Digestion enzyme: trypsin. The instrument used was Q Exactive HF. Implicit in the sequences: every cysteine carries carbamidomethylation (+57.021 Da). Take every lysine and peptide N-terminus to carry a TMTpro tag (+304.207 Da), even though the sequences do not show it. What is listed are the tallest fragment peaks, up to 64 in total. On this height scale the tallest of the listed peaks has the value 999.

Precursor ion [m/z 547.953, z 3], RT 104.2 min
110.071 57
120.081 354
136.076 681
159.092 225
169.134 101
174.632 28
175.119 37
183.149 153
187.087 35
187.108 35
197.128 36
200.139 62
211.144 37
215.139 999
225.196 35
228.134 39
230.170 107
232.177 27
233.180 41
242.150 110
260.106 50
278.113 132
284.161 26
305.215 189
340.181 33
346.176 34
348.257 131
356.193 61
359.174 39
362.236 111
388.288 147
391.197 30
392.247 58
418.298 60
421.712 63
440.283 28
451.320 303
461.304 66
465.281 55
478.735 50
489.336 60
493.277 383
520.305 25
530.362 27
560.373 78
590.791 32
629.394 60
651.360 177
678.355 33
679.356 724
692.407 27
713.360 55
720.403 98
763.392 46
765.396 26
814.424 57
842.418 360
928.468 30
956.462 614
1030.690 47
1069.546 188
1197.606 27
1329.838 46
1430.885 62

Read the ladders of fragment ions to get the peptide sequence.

Precursor neutral mass is 1640.837 Da (m/z 547.953, charge state 3+).

Take a proton (1.007) as the start and read the b series from the N-terminus:
b1 362.236: +361.229 = G with the terminal +304.21
b2 493.277: +131.041 = M
b3 679.356: +186.079 = W
b4 842.418: +163.062 = Y
b5 956.462: +114.044 = N
b6 1069.546: +113.084 = L/I
b7 1197.606: +128.060 = Q
MH+ less water exceeds the last b ion by 426.23, corresponding to an unresolved gap

Sequence with mass gaps: GMWYNLQ{426.23}. L = Leu or Ile.

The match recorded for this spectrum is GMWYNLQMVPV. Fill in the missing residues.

MVPV weighs 426.230, for the gap of 426.23.
The whole peptide comes to 1640.838 Da, against 1640.837 measured.

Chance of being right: 99%
Fragment assignments: 136.076 = imm Y, 159.092 = imm W, 197.128 = y2-18, 200.139 = int NL-28, 215.139 = y2, 228.134 = int NL, 242.150 = int LQ, 260.106 = int QM, 278.113 = int YN, 305.215 = cleaved tag, 356.193 = int NLQ, 359.174 = int QMV, 362.236 = b1, 391.197 = int YNL, 465.281 = a2, 493.277 = b2, 651.360 = a3, 679.356 = b3, 814.424 = a4, 842.418 = b4, 928.468 = a5, 956.462 = b5, 1069.546 = b6, 1197.606 = b7